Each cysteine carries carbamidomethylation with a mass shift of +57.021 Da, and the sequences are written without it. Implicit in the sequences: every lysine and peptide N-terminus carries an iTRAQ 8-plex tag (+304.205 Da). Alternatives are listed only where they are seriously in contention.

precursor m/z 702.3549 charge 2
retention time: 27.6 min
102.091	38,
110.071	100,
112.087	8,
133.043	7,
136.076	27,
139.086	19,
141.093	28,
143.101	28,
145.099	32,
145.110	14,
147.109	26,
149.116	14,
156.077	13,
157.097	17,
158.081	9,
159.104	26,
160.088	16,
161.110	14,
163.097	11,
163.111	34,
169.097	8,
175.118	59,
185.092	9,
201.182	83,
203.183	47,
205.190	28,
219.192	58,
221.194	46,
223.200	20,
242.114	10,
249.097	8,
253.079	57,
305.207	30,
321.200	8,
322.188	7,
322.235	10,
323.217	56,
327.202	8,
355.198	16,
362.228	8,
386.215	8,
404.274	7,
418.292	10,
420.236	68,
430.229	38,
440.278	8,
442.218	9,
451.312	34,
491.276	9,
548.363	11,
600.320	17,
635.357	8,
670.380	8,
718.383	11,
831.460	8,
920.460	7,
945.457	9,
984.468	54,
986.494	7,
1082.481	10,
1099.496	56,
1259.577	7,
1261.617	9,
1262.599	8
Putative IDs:
* N(deam)AYYQHFR	high, 98%
Mods: deamidation on N1; Elemental formula: C58[13C]7H90N17[15N]O17; Theoretical neutral mass: 1402.6937 Da; Intensity explained: 24%; Cleavages seen: 5 of 7; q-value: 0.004; Protein match: Annexin (C7M84_020853, A0A3R7QA34); Position in protein: 130-137; Organism: Penaeus vannamei
Assigned peaks:
110.071	immonium H
420.236	b1
175.118	y1
984.468	y7
136.076	immonium Y
442.218	y3-NH3
491.276	b2
945.457	b5
112.087	immonium R-NH3
322.188	y2

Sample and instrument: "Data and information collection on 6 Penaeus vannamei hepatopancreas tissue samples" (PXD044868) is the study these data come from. Sample from Penaeus vannamei. Digestion protease: trypsin. Run on Q Exactive HF.